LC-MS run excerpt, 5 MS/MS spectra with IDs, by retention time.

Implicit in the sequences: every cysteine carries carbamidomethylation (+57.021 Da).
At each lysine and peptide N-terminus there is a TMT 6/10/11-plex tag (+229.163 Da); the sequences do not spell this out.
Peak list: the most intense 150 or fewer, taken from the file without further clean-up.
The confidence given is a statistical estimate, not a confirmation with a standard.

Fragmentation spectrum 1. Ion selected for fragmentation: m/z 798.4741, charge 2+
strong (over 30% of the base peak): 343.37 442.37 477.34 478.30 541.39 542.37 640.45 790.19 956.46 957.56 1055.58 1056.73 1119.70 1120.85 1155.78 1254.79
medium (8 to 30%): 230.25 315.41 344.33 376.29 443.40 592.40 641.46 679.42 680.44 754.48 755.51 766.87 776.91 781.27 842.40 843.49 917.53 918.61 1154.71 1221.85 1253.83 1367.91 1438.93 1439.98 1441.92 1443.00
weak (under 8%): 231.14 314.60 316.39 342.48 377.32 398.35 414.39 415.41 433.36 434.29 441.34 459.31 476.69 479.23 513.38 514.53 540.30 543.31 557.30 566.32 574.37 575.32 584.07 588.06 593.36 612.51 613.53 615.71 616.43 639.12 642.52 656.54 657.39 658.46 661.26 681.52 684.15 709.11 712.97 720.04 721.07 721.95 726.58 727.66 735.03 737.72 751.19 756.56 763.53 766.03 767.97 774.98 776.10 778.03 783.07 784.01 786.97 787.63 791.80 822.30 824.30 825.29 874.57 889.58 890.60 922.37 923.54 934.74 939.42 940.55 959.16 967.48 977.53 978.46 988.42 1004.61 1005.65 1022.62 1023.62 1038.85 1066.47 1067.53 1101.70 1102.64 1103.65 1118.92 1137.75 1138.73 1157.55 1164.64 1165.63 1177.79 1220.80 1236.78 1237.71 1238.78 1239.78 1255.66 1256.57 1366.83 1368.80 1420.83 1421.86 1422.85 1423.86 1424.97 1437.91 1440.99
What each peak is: y1 376.29, y2 477.34, y3 592.40, y4 679.42, y5 842.40, y6 956.46, y7 1055.58, y8 1154.71, y9 1253.83, b1 343.37, b2 442.37, b3 541.39, b4 640.45, b5 754.48, b6 917.53, b7 1004.61, b8 1119.70, y2-H2O 459.31, y3-H2O 574.37, y6-NH3 939.42, b8-NH3 1102.64, a1 315.41, a2 414.39, a3 513.38, a4 612.51, a6 889.58, y1 13C 377.32, b2 13C 443.40, y2 13C 478.30, y3 13C 593.36, y4 13C 680.44, b8-NH3 13C 1103.65
Possible sequences:
* LVVVNYSDTK (0.99)
Error: +0.0 ppm; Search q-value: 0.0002; Source protein: Alpha amylase (PAPYR_4149, A0ABQ8UMR9); Protein positions: 444-453

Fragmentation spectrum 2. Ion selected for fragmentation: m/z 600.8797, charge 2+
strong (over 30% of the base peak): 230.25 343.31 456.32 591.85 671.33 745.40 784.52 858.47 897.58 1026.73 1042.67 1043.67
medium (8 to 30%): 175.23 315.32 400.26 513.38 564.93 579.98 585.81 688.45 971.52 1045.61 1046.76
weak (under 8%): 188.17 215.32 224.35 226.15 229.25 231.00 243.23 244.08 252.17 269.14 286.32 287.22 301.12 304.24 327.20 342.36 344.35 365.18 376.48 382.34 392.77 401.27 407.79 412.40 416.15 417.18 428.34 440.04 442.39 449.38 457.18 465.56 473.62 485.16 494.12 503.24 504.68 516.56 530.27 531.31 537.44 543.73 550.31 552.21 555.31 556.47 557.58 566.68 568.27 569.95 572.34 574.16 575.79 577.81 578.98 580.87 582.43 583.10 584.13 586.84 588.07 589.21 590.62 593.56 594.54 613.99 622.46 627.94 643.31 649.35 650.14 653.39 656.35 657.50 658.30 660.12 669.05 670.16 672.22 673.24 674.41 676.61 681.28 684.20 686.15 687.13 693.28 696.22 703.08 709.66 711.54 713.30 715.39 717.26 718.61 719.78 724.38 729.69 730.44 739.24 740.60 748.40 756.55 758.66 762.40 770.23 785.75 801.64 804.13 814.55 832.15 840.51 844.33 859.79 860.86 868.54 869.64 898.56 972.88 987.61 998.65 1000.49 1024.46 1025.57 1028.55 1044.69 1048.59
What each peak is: y1 175.23, y3 417.18, y4 530.27, y6 688.45, y7 745.40, y8 858.47, b1 343.31, b2 456.32, b3 513.38, b5 671.33, b6 784.52, b7 897.58, b8 1026.73, y2-NH3 287.22, y3-NH3 400.26, b4-H2O 582.43, b5-H2O 653.39, a1 315.32, a2 428.34, a6 756.55, a7 869.64, a8 998.65, precursor-H2O^2 591.85, y3-NH3 13C 401.27, b2 13C 457.18, b5 13C 672.22, b7 13C 898.56
Possible sequences:
* ILGSAILER (0.99)
Error: +0.7 ppm; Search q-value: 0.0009; Source protein: Crossover junction endonuclease MUS81 (PAPYR_3849, A0ABQ8UMU9); Protein positions: 287-295

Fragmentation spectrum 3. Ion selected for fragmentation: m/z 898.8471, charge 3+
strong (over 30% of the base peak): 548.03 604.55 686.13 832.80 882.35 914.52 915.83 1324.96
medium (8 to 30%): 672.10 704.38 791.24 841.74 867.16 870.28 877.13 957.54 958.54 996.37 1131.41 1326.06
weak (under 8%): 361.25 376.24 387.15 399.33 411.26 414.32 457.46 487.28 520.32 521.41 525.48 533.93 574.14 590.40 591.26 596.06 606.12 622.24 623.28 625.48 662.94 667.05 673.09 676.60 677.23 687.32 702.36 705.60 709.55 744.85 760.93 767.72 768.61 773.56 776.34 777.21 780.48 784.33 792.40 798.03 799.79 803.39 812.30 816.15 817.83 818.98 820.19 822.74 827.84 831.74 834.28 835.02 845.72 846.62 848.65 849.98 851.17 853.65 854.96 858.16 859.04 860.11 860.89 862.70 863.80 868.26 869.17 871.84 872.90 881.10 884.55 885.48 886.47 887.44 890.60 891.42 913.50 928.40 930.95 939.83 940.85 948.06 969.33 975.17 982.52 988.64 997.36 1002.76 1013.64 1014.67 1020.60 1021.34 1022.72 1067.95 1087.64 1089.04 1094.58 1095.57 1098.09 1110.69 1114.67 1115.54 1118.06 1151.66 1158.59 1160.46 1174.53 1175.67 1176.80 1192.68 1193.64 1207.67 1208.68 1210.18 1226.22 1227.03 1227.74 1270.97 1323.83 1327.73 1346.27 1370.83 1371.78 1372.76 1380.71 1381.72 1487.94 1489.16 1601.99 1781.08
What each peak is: y5 704.38, y7 914.52, y8 1013.64, y9 1114.67, y10 1227.74, y11 1324.96, y11^2 662.94, y12 1487.94, b5 773.56, b6 886.47, b7 957.54, b8 1094.58, b8^2 548.03, b9 1207.67, b9^2 604.55, b10 1370.83, b10^2 686.13, b12^2 791.24, b13^2 841.74, b16^2 996.37, y4-NH3 590.40, b13-H2O^2 832.80, b14-H2O^2 882.35, y4-NH3 13C 591.26, b7 13C 958.54, y8 13C 1014.67, b8 13C 1095.57, y9 13C 1115.54, y11 13C 1326.06, b10 13C 1371.78
Possible sequences:
* QESQALAHLYPLTVPLPSGSK (0.99)
Error: +1.4 ppm; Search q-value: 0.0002; Source protein: S-adenosyl-L-methionine-dependent methyltransferases superfamily protein (PAPYR_4433, A0ABQ8UN05); Protein positions: 838-858

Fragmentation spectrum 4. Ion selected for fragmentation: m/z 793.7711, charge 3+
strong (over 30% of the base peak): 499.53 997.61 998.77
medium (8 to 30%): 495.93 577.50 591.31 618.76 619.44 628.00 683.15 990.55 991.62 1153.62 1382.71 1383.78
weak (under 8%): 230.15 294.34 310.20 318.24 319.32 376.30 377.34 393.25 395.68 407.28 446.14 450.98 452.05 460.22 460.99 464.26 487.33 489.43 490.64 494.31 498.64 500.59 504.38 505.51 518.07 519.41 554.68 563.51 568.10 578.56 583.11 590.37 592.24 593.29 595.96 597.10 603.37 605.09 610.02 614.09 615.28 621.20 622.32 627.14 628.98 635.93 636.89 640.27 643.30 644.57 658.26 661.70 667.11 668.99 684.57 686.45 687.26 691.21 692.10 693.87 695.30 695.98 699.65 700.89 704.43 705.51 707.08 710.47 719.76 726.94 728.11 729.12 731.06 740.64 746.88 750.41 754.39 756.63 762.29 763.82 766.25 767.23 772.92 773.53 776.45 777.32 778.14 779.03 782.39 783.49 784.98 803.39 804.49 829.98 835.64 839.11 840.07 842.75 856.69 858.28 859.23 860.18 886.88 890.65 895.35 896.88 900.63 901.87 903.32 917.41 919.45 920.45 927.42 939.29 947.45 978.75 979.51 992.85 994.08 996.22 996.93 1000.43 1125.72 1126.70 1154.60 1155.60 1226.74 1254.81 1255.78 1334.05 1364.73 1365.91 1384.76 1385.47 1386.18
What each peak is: y1 376.30, y2 504.38, y3 591.31, y4 704.43, y6 900.63, y7 997.61, y7^2 499.53, y8^2 563.51, y9^2 614.09, b4 643.30, b6 919.45, b6^2 460.22, b7 990.55, b7^2 495.93, b8 1153.62, b8^2 577.50, b9^2 628.00, b10 1382.71, b10^2 692.10, b11^2 740.64, b9-H2O^2 618.76, b10-H2O^2 683.15, y1 13C 377.34, y2 13C 505.51, y3 13C 592.24, y4 13C 705.51, b6 13C 920.45, b7 13C 991.62, y7 13C 998.77, b8 13C 1154.60
Possible sequences:
* LEGNFEAYTQPPVLSQK (0.99)
Error: +1.1 ppm; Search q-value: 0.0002; Source protein: Hapless 2 (PAPYR_8205, A0ABQ8UEL8); Protein positions: 235-251

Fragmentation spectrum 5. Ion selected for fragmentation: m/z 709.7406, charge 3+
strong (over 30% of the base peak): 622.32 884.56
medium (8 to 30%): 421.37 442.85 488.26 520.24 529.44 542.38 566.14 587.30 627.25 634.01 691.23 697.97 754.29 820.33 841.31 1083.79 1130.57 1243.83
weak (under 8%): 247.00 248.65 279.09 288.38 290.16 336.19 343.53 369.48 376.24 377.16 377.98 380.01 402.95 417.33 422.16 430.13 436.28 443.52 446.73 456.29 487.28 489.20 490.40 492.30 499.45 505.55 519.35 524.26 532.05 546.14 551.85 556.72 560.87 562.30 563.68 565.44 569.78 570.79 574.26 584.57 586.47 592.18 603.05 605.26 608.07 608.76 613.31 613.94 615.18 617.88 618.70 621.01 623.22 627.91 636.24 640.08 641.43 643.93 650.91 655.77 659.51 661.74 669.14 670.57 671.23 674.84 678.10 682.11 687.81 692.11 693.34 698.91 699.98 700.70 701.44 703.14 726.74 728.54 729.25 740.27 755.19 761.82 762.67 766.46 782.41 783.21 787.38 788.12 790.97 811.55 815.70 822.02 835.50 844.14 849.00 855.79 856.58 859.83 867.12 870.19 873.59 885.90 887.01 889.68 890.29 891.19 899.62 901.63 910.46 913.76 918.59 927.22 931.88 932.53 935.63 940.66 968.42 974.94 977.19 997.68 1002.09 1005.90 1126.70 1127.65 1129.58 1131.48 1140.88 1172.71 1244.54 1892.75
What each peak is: y3 417.33, y4 488.26, y5 587.30, y7 787.38, y8 884.56, y8^2 442.85, y9 997.68, y9^2 499.45, y10 1126.70, y11^2 643.93, b2 456.29, b4 641.43, b5 754.29, b6 841.31, b6^2 421.37, b8 1130.57, b8^2 566.14, b9 1243.83, b9^2 622.32, b13^2 820.33, y4 13C 489.20, b5 13C 755.19, b8 13C 1131.48
Possible sequences:
* LLGQLSCEIPSIVAELR (0.99)
Error: +1.3 ppm; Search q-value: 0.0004; Source protein: Coagulation factor 5/8 type protein (PAPYR_6079, A0ABQ8UG62); Protein positions: 65-81

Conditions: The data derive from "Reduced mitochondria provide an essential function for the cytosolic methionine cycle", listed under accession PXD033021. Species: Paratrimastix pyriformis. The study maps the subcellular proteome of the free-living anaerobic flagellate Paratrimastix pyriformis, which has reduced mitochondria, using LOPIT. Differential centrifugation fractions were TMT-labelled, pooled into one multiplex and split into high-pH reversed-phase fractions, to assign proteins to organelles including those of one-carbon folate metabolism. Conditions of this sample: material: cells; tmt channels: differential centrifugation subcellular fractions (LOPIT). The protein sample was treated with trypsin for digestion. Acquisition: CID on Orbitrap Fusion. MS2 resolution: low (0.5 m/z tolerance).